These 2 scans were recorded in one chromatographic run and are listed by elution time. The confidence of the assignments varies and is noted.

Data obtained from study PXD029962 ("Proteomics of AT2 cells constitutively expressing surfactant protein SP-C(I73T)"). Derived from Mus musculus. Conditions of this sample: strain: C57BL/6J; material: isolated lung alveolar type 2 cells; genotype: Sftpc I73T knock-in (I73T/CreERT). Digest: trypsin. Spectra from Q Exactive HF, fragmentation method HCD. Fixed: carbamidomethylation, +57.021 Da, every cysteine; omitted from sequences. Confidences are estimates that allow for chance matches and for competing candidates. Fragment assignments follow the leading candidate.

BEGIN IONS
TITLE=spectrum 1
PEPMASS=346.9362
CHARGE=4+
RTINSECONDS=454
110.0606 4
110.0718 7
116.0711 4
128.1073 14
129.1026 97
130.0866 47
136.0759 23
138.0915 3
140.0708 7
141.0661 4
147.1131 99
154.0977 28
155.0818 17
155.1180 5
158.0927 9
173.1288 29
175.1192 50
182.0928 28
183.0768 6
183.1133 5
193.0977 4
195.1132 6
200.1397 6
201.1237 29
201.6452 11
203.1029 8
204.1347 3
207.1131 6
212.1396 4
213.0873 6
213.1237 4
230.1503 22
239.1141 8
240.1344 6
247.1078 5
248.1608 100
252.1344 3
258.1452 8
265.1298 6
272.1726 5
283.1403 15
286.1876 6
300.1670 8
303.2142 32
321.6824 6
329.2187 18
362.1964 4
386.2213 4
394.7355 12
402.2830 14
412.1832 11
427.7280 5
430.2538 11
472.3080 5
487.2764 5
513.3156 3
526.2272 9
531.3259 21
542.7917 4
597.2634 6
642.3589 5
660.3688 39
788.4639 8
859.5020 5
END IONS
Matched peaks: 175.1192 -> y1 +R, 303.2142 -> y2 +K, 402.2830 -> y3 +V, 201.6452 -> y3(2+), 531.3259 -> y4 +E, 660.3688 -> y5 +E, 788.4639 -> y6 +K, 394.7355 -> y6(2+), 859.5020 -> y7 +A, 430.2538 -> y7(2+), 487.2764 -> y8(2+) +N, 283.1403 -> b3 +QAT(-18.01), 412.1832 -> b4 +E, 526.2272 -> b5 +N, 597.2634 -> b6 +A, 158.0927 -> y1-NH3, 286.1876 -> y2-NH3, 513.3156 -> y4-H2O, 642.3589 -> y5-H2O, 321.6824 -> y5-H2O(2+), 386.2213 -> y6-NH3(2+), 542.7917 -> y9-H2O(2+), 182.0928 -> b2-H2O, 183.0768 -> b2-NH3, 265.1298 -> b3-H2O
Possible sequences: {"QAT(-18.01)ENAKEEVKR": "moderate", "QATE(-18.01)NAKEEVKR": "very low"}
Same sequence; the site is what is uncertain.

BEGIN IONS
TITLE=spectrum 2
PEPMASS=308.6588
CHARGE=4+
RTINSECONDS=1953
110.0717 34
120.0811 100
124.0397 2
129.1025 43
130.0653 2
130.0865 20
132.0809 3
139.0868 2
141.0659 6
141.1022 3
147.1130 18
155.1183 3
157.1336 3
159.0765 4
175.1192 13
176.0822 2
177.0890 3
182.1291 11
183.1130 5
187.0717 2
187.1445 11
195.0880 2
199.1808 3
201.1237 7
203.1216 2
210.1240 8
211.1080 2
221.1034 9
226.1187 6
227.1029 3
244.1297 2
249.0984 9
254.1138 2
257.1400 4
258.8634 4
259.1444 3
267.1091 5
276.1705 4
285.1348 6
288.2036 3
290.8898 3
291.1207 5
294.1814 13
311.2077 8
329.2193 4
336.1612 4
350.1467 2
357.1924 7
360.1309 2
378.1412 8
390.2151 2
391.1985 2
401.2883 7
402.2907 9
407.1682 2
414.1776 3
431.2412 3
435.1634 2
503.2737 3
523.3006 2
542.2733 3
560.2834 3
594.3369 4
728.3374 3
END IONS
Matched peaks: 147.1130 -> y1 +K, 294.1814 -> y2 +F, 431.2412 -> y3 +H, 560.2834 -> y4 +E, 336.1612 -> y5(2+) +E(-18.01), 728.3374 -> y6 +G, 276.1705 -> b2 +FK, 391.1985 -> b3 +D, 129.1025 -> y1-H2O, 130.0865 -> y1-NH3, 542.2733 -> y4-H2O, 259.1444 -> b2-NH3, 244.1297 -> b4-NH3(2+), 249.0984 -> int(EH-H2O), 257.1400 -> int(HF-CO), 267.1091 -> int(EH), 285.1348 -> int(HF), 360.1309 -> int(E(-18.01)EH-H2O), 378.1412 -> int(E(-18.01)EH), 414.1776 -> int(EHF), 435.1634 -> int(GE(-18.01)EH), 110.0717 -> Imm-H, 120.0811 -> Imm-F
Possible sequences: {"FKDLGE(-18.01)EHFK": "moderate", "FKDLGEE(-18.01)HFK": "very low"}
Same sequence; the site is what is uncertain.